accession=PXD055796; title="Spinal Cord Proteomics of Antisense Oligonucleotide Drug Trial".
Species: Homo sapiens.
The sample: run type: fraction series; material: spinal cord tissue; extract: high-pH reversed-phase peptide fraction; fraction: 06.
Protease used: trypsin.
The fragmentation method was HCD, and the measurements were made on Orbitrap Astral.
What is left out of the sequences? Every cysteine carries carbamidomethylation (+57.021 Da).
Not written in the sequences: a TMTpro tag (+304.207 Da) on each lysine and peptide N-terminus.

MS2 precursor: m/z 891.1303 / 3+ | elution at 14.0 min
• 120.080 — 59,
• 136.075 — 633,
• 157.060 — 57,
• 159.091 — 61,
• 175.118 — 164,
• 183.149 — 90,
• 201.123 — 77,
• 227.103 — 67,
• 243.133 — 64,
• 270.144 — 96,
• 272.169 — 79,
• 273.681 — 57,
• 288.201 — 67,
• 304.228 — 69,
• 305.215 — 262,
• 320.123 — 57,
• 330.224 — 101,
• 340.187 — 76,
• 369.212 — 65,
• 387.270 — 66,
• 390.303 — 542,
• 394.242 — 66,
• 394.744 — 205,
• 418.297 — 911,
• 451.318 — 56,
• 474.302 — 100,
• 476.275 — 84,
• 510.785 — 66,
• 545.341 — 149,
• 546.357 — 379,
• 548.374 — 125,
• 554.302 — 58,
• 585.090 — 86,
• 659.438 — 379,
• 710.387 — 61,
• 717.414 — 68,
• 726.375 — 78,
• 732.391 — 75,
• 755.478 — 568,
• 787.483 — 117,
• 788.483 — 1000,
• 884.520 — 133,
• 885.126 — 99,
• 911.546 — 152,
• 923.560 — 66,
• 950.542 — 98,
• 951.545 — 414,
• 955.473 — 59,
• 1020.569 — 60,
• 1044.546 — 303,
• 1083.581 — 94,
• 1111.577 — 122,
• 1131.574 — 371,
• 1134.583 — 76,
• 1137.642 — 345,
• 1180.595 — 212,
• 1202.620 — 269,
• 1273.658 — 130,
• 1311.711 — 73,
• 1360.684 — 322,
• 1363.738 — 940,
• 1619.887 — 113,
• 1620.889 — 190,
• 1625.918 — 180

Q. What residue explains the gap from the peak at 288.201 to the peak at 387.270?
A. That is a gap of 99.069, so it matches valine (V) (residue mass 99.068).

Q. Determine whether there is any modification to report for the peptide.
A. Nope.

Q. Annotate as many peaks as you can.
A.
immonium Y: 136.075
y1: 175.118
int SL: 201.123
int EP: 227.103
int LE: 243.133
y2: 288.201
cleaved tag: 305.215
int EPL: 340.187
int PLAS: 369.212
y3: 387.270
a1: 390.303
b1: 418.297
y4: 474.302
y5: 545.341
b2: 546.357
b3: 659.438
y7: 755.478
b4: 788.483
y8: 884.520
precursor-H2O+++: 885.126
b5: 951.545
y9: 1044.546
a6: 1083.581
b6: 1111.577
y10: 1131.574
b7-H2O: 1180.595
y11: 1202.620
y12: 1273.658
y13: 1360.684

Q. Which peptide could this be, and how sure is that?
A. LQLEYCSLSAASCEPLASVLR, 99%

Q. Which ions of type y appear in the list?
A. y1, y2, y3, y4, y5, y7, y8, y9, y10, y11, y12 and y13.